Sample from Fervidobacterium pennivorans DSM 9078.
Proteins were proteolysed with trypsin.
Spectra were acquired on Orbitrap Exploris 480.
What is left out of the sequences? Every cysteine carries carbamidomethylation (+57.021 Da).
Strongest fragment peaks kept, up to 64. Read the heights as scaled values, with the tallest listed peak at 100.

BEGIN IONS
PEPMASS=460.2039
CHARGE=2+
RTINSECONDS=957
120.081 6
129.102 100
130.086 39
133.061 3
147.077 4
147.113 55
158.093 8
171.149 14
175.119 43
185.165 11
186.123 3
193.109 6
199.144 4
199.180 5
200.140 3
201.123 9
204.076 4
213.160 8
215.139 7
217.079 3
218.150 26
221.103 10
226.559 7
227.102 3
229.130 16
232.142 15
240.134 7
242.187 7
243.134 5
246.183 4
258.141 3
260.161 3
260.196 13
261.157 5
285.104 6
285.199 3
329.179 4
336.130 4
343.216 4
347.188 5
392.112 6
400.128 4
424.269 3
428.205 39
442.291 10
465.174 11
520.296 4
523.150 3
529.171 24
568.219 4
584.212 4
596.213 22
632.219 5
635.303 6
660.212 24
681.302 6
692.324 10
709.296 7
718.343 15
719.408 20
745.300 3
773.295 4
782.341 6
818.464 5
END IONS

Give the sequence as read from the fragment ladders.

For precursor m/z 460.2039 and charge 2+: neutral mass 918.393 Da.

y series, reading in from the C-terminus, initial value water plus a proton (19.018):
y1 147.113: +128.095 = K
y2 260.196: +113.083 = L/I
y 635.303: +375.107 = a gap (residues unknown)
y 782.341: +147.038 = M(+15.99)
Intact peptide (MH+) less the final y ion: 137.06 = H

The b ladder begins at 1.007 (a proton) and is read from the N-terminus:
b2 285.104: +284.097 = a gap consistent with H + M(+15.99)
b3 400.128: +115.024 = D
b4 529.171: +129.043 = E
b5 660.212: +131.041 = M
b6 773.295: +113.083 = L/I
Difference between MH+ less water and the last b ion: 128.09 = K

The matched peptide is HM(ox)DEMIK, calculated mass 918.394 Da. These steps cannot tell L from I.

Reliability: secure
Annotated peaks: 147.113 y1, 260.196 y2, 635.303 y5, 782.341 y6, 285.104 b2, 400.128 b3, 529.171 b4, 660.212 b5, 773.295 b6, 129.102 y1-H2O, 130.086 y1-NH3, 242.187 y2-H2O, 718.343 y6-CH4SO, 221.103 b2-CH4SO, 336.130 b3-CH4SO, 465.174 b4-CH4SO, 596.213 b5-CH4SO, 709.296 b6-CH4SO, 632.219 a5, 745.300 a6, 428.205 precursor-CH4SO 2+, 392.112 int M(ox)DE, 523.150 int M(ox)DEM